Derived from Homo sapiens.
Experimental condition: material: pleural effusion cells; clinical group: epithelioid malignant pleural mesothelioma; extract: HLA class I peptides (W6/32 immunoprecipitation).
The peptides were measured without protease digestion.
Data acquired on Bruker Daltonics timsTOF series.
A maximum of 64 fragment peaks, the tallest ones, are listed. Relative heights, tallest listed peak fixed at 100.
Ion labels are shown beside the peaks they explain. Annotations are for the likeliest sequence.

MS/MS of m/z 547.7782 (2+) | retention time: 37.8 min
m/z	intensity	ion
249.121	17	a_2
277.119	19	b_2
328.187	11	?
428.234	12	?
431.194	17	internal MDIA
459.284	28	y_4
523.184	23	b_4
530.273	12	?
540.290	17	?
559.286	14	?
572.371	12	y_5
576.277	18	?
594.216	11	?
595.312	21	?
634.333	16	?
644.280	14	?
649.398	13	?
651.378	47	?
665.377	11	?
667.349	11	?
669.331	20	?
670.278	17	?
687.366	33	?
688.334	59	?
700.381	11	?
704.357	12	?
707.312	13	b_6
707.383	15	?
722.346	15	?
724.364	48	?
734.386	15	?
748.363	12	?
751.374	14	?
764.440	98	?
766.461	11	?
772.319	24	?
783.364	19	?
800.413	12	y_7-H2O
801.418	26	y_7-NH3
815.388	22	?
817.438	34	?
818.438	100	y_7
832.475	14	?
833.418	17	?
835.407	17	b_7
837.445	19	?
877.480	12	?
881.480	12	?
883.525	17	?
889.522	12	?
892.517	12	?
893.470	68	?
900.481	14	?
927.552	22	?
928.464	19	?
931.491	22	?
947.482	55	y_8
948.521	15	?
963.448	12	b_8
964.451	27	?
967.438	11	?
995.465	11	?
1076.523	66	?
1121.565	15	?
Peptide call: FEMDIAKQL
ID confidence: 0.99
Modified residues: none | Chemical formula: C49H79N11O15S | Monoisotopic mass: 1093.5478 Da | Mass error: -5.4 ppm | Intensity explained: 24% | Backbone bonds with an ion: 7 of 8 | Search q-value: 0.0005 | Protein match: TBC1 domain family member 1 (TBC1D1, Q86TI0) | Residues: 1046-1054 | Taxon: Homo sapiens | Residues the ladder does not order: M3-D4